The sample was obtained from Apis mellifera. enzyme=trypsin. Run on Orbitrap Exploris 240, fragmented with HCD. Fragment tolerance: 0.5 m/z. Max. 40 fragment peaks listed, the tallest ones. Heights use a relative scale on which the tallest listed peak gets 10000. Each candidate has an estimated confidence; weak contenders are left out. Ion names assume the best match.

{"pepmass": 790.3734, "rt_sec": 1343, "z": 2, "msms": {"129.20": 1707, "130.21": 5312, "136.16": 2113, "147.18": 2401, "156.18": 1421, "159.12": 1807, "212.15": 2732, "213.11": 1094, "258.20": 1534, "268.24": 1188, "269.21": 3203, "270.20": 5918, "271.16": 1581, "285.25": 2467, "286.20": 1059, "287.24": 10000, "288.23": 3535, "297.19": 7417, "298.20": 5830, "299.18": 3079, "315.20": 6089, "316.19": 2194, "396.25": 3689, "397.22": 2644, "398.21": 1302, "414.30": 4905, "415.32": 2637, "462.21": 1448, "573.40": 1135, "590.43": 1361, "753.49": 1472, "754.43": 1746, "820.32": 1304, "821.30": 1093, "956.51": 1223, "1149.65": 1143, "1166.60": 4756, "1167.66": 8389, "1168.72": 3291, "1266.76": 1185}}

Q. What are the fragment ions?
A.
* 129.20 = y1-H2O
* 136.16 = immonium Y
* 147.18 = y1
* 159.12 = immonium W
* 287.24 = a2
* 297.19 = b2-H2O
* 315.20 = b2
* 396.25 = b3-H2O
* 414.30 = b3
* 462.21 = y4
* 573.40 = y5-NH3
* 590.43 = y5
* 753.49 = y6
* 1149.65 = y10-NH3
* 1166.60 = y10

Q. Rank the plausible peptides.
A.
- QWVPNSDYQDTVK | firm, 99%

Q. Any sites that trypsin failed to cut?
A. No missed sites.